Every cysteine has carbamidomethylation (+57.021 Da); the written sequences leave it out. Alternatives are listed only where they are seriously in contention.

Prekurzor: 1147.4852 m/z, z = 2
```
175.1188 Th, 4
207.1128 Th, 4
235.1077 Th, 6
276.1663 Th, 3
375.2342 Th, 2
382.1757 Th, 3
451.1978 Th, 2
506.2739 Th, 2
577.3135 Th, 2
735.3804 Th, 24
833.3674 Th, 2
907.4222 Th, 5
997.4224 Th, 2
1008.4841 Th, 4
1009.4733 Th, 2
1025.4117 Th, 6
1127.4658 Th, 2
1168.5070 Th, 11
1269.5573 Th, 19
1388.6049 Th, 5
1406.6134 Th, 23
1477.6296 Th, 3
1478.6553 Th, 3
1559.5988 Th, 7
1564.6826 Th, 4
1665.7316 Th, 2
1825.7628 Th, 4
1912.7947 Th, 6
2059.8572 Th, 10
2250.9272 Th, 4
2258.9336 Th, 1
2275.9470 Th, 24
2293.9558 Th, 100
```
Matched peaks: y1 at 175.1188, y2 at 276.1663, y3 at 375.2342, y4 at 506.2739, y5 at 577.3135, y7 at 735.3804, y9 at 907.4222, y10 at 1008.4841, y11 at 1168.5070, y12 at 1269.5573, y13 at 1406.6134, y15 at 1564.6826, y16 at 1665.7316, y16++ at 833.3674, y17 at 1825.7628, y18 at 1912.7947, y19 at 2059.8572, b2 at 235.1077, b3 at 382.1757, b9 at 1025.4117, b14 at 1559.5988, y13-H2O at 1388.6049, b4-H2O at 451.1978, a2 at 207.1128, a9 at 997.4224, precursor at 2293.9558
Call: AYFSCTSAHTCTGDGTAMVTR (prob. 0.99)
Chemical formula: C93H144N28O34S3
Error: -0.1 ppm
Intensity explained: 87%
Protein match: succinate dehydrogenase (NEMVEDRAFT_v1g113343, A7SCJ3)
Protein positions: 236-256
Species: Nematostella vectensis
Precursor neutral mass: 2292.956 Da
Order not shown by the fragments: A1-Y2, S7-A8, G13-D14, G15-T16

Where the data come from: Taxonomy: Nematostella vectensis. Proteins were proteolysed with trypsin. Note that the instrument was Q Exactive. Fragments with a clear isotope pattern were recalculated as singly charged ions.